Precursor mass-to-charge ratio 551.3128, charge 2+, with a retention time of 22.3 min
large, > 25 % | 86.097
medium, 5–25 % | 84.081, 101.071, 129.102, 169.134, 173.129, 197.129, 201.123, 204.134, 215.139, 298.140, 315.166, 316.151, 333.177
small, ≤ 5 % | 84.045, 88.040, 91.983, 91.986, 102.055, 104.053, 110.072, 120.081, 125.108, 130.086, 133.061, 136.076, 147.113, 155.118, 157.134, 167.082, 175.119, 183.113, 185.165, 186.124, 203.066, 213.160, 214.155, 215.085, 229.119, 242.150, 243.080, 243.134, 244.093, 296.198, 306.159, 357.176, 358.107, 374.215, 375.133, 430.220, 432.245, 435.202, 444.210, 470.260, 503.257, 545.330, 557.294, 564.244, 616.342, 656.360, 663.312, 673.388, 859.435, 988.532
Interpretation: LSDLQLVEGK (99%)
Mods: none
Monoisotopic mass: 1100.6077 Da
Cleavages seen: 9 of 9
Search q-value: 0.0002
Neutral mass: 1100.611 Da
Residues whose order the peaks leave open: none
Fragment assignments: 84.045 (imm(E-H2O)), 84.081 (imm(K-NH3)), 86.097 (imm(L/I)), 88.040 (imm(D)), 101.071 (imm(Q)), 102.055 (imm(E)), 129.102 (y1-H2O+), 130.086 (y1-NH3+), 147.113 (y1+), 173.129 (a2+), 183.113 (b2-H2O+), 185.165 (internal-LV-CO), 186.124 (y2-H2O+), 201.123 (b2+), 203.066 (internal-SD), 204.134 (y2+), 213.160 (internal-LV), 214.155 (internal-LQ-CO), 229.119 (internal-DL), 242.150 (internal-LQ), 298.140 (b3-H2O+), 315.166 (y3-H2O+), 316.151 (b3+), 333.177 (y3+), 357.176 (internal-DLQ), 432.245 (y4+), 444.210 (internal-SDLQ), 470.260 (internal-DLQL), 545.330 (y5+), 557.294 (b5+), 656.360 (y6-NH3+), 673.388 (y6+), 988.532 (y9+)

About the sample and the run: Conditions of this sample: organism: Vibrio anguillarum. Protease for the digest: trypsin. Fragmentation: HCD; instrument: Q Exactive.